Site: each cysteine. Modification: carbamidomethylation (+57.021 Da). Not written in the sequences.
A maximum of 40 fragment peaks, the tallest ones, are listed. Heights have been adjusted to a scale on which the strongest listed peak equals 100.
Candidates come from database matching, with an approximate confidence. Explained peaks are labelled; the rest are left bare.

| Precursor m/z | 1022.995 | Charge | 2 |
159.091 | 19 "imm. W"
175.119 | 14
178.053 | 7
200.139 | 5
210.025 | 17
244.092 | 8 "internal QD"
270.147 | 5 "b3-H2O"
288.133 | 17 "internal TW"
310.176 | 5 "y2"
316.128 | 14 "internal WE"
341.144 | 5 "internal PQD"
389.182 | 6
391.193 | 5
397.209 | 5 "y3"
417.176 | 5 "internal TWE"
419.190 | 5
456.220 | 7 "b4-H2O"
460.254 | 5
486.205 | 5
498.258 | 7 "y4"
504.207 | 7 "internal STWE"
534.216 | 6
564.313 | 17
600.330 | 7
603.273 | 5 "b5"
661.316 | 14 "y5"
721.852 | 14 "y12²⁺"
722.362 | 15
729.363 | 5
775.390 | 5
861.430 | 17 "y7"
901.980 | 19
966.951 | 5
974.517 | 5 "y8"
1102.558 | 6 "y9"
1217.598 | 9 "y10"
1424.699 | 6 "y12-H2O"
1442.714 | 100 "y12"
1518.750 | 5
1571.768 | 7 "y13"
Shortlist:
- VSTWEPQDQLSLYTSYK (99%)
Mods: none
Chemical formula: C93H137N21O31
Monoisotopic mass: 2043.9789 Da
Bond coverage: 10 of 16
Protein's organism: Pseudomonas aeruginosa
Precursor neutral mass: 2043.975 Da
Residues whose order the peaks leave open: V1-W4, P6-Q7, S11-L12, Y16-K17

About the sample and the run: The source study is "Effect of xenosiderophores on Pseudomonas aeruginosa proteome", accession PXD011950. Organism: Pseudomonas aeruginosa PAO1. Recorded for this sample: strain: PAO1; material: cell lysate; medium: iron-starvation medium. Peptides were generated by digestion with trypsin. MS/MS acquired on Q Exactive.